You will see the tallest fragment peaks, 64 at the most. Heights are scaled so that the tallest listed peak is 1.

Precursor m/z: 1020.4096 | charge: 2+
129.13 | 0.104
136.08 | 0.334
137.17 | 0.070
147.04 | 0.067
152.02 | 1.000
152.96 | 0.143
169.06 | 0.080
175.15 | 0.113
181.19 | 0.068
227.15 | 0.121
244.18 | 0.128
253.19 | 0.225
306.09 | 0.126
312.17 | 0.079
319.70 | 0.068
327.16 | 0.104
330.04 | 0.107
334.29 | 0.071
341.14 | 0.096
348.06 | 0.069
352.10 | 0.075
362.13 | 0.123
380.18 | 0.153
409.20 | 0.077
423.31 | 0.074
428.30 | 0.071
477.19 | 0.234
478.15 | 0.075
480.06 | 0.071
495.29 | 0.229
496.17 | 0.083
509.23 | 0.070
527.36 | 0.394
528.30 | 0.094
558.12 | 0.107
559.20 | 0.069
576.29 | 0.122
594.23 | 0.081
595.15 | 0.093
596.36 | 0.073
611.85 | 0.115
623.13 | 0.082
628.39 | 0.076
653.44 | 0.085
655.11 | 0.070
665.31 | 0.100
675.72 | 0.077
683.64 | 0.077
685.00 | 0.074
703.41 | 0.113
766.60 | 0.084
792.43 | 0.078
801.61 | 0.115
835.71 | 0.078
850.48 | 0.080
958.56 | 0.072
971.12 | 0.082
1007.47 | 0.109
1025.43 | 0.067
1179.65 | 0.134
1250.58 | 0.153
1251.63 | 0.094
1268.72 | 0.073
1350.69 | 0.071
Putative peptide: EIHDVAGDGDS(+79.97)LGS(+79.97)PGPTR
Certainty: 98%
Mods: phosphorylation on S11 and phosphorylation on S14 | Chemical formula: C77H124N24O37P2 | Share of listed intensity explained: 27% | Cleavages seen: 6 of 18 | From protein: Centrosomal protein of 170 kDa protein B (Cep170b, Q80U49) | Position in protein: 1328-1346 | Organism: Mus musculus | Measured neutral mass: 2038.805 Da | Residues the ladder does not order: E1-H3, G7-S14, P15-T18
Labelled peaks:
* 175.15 = y1
* 527.36 = y5
* 380.18 = b3
* 495.29 = b4
* 594.23 = b5
* 665.31 = b6
* 509.23 = y5-H2O
* 653.44 = y7-H3PO4
* 850.48 = y17-H3PO4^2
* 362.13 = b3-H2O
* 477.19 = b4-H2O
* 576.29 = b5-H2O
* 352.10 = a3
* 478.15 = b4-H2O iso1
* 496.17 = b4 iso1
* 528.30 = y5 iso1

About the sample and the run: The sample was prepared from Mus musculus. Acquisition was done on Orbitrap Fusion Lumos. Fragment masses are of low resolution, good to about 0.5 m/z.